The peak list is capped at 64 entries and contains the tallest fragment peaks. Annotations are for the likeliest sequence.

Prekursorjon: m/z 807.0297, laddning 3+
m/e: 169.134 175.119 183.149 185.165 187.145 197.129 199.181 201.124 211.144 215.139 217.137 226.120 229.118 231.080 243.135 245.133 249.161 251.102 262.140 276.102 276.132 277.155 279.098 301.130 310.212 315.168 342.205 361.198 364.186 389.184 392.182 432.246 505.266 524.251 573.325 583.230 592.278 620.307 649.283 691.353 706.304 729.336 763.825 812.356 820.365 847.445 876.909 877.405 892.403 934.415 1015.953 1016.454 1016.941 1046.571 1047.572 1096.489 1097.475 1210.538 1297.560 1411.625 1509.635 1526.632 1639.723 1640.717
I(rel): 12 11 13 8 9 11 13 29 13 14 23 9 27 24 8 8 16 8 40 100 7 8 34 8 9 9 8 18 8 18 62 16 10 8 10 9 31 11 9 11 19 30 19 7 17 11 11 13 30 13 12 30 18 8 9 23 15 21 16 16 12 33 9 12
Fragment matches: 262.140: y2 +DK; 432.246: y4 +AV; 592.278: y5 +C(cam); 729.336: y6 +H; 892.403: y7 +Y; 1096.489: y9 +GF; 1210.538: y10 +N; 1297.560: y11 +S; 649.283: y11(2+); 1411.625: y12 +N; 706.304: y12(2+); 1526.632: y13 +D; 763.825: y13(2+); 1639.723: y14 +I; 820.365: y14(2+); 876.909: y15(2+) +I; 934.415: y16(2+) +D; 1015.953: y17(2+) +Y; 276.102: b3 +SGM; 389.184: b4 +I; 1509.635: y13-NH3; 201.124: DI-CO internal; 217.137: MI-CO internal; 229.118: DI internal; 245.133: MI internal; 249.161: IY-CO internal; 251.102: YD-CO internal; 277.155: IY internal; 279.098: YD internal; 301.130: YH internal; 342.205: DII internal; 392.182: IYD internal; 505.266: IYDI internal; 877.405: y15(2+) M+1; 1640.717: y14 M+1
Match: SGMIYDIIDNSNGFYHC(cam)AVDK (99%)
Elemental formula: C105H155N27O35S2
Calculated mass: 2418.0620 Da
Precursor mass error: +2.2 ppm
Explained intensity: 69%
Bond coverage: 15 of 20
Measured neutral mass: 2418.067 Da

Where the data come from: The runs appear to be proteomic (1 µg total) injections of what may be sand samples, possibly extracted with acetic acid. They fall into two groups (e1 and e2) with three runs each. The peptides result from digestion with trypsin. Fragmentation method: HCD.